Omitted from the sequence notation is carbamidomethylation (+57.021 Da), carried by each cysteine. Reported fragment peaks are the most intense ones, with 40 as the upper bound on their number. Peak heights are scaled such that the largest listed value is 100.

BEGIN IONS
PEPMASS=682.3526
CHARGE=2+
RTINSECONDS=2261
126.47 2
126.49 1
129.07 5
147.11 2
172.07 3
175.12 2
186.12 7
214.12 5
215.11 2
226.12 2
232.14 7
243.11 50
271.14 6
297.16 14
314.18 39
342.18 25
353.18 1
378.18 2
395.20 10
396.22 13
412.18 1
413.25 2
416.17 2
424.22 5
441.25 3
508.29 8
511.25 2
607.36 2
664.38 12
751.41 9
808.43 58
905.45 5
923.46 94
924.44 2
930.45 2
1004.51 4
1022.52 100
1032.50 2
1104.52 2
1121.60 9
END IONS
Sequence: AGNVVDGSGVIYGR - 99%
Modifications: none | Precursor mass error: +1.1 ppm | Bond coverage: 12 of 13 | Protein: DUF6987 domain-containing protein (SMACR_01815, A0A8S9A5T4) | Position in protein: 556-569 | Protein's organism: Sordaria macrospora | Observed mass: 1362.691 Da
Explained peaks:
175.12: y1
232.14: y2
395.20: y3
508.29: y4
607.36: y5
664.38: y6
751.41: y7
808.43: y8
923.46: y9
1022.52: y10
1121.60: y11
129.07: b2
243.11: b3
342.18: b4
441.25: b5
378.18: y3-NH3
905.45: y9-H2O
1004.51: y10-H2O
424.22: b5-NH3
215.11: a3
314.18: a4
413.25: a5
172.07: int GN
186.12: int NV-CO
214.12: int NV
271.14: int GNV

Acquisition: The sample comes from Sordaria macrospora. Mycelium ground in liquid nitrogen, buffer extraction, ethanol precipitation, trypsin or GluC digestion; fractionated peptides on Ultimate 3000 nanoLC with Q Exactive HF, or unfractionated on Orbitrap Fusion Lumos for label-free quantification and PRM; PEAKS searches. Conditions of this sample: strain: R19027 (wild type); genotype: wild type; genome: PRJNA391581; material: mycelium; time: 7 days; medium: BMM liquid medium; method: trypsin digestion, pH 8. The peptides result from digestion with trypsin.